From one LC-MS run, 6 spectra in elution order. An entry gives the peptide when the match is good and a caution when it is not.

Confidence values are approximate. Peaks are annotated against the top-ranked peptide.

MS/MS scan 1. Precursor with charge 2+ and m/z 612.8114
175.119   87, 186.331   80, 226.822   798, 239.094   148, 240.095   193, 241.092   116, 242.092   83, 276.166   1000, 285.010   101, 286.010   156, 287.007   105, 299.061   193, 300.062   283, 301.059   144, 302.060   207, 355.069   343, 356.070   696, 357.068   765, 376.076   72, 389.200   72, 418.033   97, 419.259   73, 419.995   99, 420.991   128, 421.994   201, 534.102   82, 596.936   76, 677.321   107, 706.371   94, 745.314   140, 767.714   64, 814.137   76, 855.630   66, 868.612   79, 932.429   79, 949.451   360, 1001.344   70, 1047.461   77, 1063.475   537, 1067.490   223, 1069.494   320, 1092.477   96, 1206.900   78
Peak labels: 175.119 (y1+ +R) | 276.166 (y2+ +T) | 677.321 (y6+) | 419.259 (b1+ +(tmtpro)-N) | 706.371 (b4+ +ESA) | 949.451 (b6+ +QD) | 932.429 (b6-NH3+)
Best candidate: (tmtpro)-NESAQDTR - strong, 85%; other - very weak, 15%
Formula: C42[13C]7H82N14[15N]2O20; Matched intensity: 20%; Observed mass: 1223.608 Da; Stretches of unproven order: S3-A4, Q5-D6

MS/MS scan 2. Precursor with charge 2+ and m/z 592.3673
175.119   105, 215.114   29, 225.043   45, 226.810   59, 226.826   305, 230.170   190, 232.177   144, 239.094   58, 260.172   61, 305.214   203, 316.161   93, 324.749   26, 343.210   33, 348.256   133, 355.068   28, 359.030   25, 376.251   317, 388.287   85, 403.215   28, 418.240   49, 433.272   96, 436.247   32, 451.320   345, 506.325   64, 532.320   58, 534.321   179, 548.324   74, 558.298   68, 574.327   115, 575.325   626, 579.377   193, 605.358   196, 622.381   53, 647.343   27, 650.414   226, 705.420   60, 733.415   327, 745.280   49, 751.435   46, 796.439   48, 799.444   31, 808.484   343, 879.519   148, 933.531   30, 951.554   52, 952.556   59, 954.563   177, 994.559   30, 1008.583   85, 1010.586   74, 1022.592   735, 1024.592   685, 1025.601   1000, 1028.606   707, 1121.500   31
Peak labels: -
Best candidate: no peptide assigned
Observed mass: 1182.720 Da

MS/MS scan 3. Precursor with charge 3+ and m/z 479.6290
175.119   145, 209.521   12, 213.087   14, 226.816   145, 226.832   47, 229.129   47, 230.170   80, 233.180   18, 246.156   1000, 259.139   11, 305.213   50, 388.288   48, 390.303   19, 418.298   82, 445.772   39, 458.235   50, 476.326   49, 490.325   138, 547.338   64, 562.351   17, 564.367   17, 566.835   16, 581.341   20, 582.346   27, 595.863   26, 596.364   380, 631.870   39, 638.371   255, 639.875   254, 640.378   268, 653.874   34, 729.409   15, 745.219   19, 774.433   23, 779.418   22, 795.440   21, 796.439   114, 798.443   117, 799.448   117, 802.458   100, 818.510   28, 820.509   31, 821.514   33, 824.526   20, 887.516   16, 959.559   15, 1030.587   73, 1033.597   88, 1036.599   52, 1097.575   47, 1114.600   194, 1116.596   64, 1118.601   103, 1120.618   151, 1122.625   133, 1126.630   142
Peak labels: 175.119 (y1+ +R) | 246.156 (y2+ +A) | 458.235 (y4+ +PD) | 445.772 (y5++ +K(tmtpro)) | 418.298 (b1+ +(tmtpro)-L) | 547.338 (b2+ +E) | 490.325 (b3++ +K(tmtpro)) | 596.364 (b5++ +PD) | 229.129 (y2-NH3+) | 390.303 (a1+) | 774.433 (int(EK(tmtpro)PD)) | 305.213 (tag ion)
Best candidate: (tmtpro)-LEK(tmtpro)PDAR - moderate, 75%; other - very weak, 25%
Observed mass: 1435.865 Da

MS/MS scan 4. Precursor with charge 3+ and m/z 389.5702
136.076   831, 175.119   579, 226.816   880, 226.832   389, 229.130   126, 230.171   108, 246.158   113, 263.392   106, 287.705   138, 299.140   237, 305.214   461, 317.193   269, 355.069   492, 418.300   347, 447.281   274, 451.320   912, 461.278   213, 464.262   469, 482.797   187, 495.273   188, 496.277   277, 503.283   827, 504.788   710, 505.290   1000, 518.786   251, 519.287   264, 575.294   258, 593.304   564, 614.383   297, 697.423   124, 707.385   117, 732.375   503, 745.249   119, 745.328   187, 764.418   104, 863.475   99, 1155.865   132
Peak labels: 175.119 (y1+ +R) | 246.158 (y2+ +A) | 317.193 (y3+ +A) | 464.262 (y4+ +F) | 593.304 (y5+ +E) | 418.300 (b1+ +(tmtpro)-I) | 287.705 (b2++ +R) | 461.278 (b5++ +EFA) | 229.130 (y2-NH3+) | 575.294 (y5-H2O+) | 732.375 (y6-NH3+) | 305.214 (tag ion)
Best candidate: (tmtpro)-IREFAAR - strong, 95%
Formula: C46[13C]7H88N14[15N]2O13; Matched intensity: 31%; Observed mass: 1165.689 Da; Stretches of unproven order: none

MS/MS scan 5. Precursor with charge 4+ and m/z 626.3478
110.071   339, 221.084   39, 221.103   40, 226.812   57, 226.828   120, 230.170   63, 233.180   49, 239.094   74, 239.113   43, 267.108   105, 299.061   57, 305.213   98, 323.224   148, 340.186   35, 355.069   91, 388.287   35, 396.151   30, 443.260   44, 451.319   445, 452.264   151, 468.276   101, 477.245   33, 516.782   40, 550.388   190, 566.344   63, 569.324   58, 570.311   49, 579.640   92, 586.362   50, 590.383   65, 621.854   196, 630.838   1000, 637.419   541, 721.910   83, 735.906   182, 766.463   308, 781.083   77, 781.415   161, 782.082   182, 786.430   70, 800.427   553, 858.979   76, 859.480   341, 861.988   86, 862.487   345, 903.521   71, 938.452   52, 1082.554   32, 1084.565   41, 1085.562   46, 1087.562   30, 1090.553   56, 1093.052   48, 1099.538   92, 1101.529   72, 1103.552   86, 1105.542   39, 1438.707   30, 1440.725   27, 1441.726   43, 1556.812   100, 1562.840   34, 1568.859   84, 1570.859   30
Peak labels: 451.319 (y1+ +K(tmtpro)) | 566.344 (y2+ +D) | 786.430 (y4+ +YG) | 858.979 (b14++) | 621.854 (precursor-H2O++++) | 305.213 (tag ion)
Best candidate: (tmtpro)-ELSSLTAVSPVDGRYGDK(tmtpro) - very weak, 35%; other - moderate, 65%
Observed mass: 2501.362 Da

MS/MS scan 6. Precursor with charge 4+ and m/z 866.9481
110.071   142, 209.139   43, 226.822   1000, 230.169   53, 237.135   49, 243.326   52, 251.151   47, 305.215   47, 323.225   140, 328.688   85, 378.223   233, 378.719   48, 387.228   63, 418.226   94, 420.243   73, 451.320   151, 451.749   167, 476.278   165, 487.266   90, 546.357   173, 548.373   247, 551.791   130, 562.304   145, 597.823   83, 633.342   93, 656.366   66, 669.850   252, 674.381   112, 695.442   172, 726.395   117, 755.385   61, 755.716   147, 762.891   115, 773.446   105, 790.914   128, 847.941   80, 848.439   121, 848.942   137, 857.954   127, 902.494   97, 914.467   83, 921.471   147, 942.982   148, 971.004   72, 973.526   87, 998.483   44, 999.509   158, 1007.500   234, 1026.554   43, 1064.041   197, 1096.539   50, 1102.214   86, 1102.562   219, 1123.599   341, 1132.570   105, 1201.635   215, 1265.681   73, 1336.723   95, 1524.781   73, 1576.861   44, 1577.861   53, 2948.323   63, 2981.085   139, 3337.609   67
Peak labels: 451.320 (y1+ +K(tmtpro)) | 1336.723 (y9+) | 790.914 (y11++ +M(ox)P) | 847.941 (y12++ +N) | 998.483 (y14++ +DW) | 546.357 (b2+ +(tmtpro)-LQ) | 305.215 (tag ion) | 848.439 (y12++ 13C) | 848.942 (y12++ 13C2)
Best candidate: (tmtpro)-LQASGFDFVISDWNM(ox)PNMDGLELLK(tmtpro) - weak, 55%; (tmtpro)-LQASGFDFVISDWNMPNM(ox)DGLELLK(tmtpro) - very weak, 10%; other - very weak, 35%
Observed mass: 3463.763 Da

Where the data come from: Peptides were produced with trypsin as the protease. What were the spectra measured on? Orbitrap Fusion Lumos.